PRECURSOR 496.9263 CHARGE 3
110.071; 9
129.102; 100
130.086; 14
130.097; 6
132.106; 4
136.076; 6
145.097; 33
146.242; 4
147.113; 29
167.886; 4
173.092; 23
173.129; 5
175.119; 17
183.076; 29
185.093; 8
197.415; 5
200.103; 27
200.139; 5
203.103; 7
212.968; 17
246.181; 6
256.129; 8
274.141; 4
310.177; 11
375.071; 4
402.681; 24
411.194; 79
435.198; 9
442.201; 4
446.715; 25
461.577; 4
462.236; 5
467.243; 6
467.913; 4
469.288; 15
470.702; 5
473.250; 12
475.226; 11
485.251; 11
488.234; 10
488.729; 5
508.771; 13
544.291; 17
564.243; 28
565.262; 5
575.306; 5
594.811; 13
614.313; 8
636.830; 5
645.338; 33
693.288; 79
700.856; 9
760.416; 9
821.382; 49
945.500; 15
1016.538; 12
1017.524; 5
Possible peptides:
1) AQTTAAGQGKEEAVK: confident
Precursor error: -0.6 ppm | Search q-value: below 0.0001 | Protein's organism: Bos taurus | Neutral mass: 1487.757 Da
Explained peaks: 129.102 = y1-H2O; 130.086 = y1-NH3; 147.113 = y1; 183.076 = b2-NH3; 200.103 = b2; 246.181 = y2; 256.129 = internal TTA-H2O; 274.141 = internal TTA; 473.250 = y9++; 508.771 = y10++; 544.291 = y11++; 575.306 = y5; 594.811 = y12++; 636.830 = y13-NH3++; 645.338 = y13++; 700.856 = y14-NH3++; 760.416 = y7; 945.500 = y9; 1016.538 = y10

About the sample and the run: Sample origin: Bos taurus. Experimental condition: strain: German Holstein; material: kidney cortex and medulla; medium: total mixed ration, 15% crude protein. Protein digestion was performed with trypsin. Measurements were performed with Q Exactive HF as the instrument.